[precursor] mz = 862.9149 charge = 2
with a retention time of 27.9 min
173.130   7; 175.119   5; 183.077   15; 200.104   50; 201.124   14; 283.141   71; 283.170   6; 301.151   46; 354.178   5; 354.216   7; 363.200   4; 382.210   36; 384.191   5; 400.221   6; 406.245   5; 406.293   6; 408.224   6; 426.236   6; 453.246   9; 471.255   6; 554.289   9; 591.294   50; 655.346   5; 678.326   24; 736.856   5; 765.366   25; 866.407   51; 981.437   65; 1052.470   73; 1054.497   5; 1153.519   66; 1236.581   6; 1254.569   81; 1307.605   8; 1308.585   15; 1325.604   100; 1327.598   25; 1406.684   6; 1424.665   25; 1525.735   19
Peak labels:
- y1, 175.119
- y3, 363.200
- y5, 591.294
- y6, 678.326
- y7, 765.366
- y8, 866.407
- y9, 981.437
- y10, 1052.470
- y11, 1153.519
- y12, 1254.569
- y13, 1325.604
- y14, 1424.665
- y15, 1525.735
- b2, 200.104
- b3, 301.151
- b4, 400.221
- b5, 471.255
- y13-H2O, 1307.605
- y13-NH3, 1308.585
- b2-NH3, 183.077
- b3-H2O, 283.141
- b4-H2O, 382.210
- b5-H2O, 453.246
- b6-H2O, 554.289
- b7-H2O, 655.346
- int TV-CO, 173.130
- int TV, 201.124
Possible sequences:
1) AQTVATTAN[+0.9840]TSSPMSTR, probability 99%
Molecular formula: C68H117N21O29S | Share of listed intensity explained: 91% | Source protein: Uncharacterized protein C11orf24 (C11orf24, Q96F05) | Location: 214-230 | Protein's organism: Homo sapiens

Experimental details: organism=Homo sapiens. Proteins were digested with trypsin. Peptide fragmentation: HCD.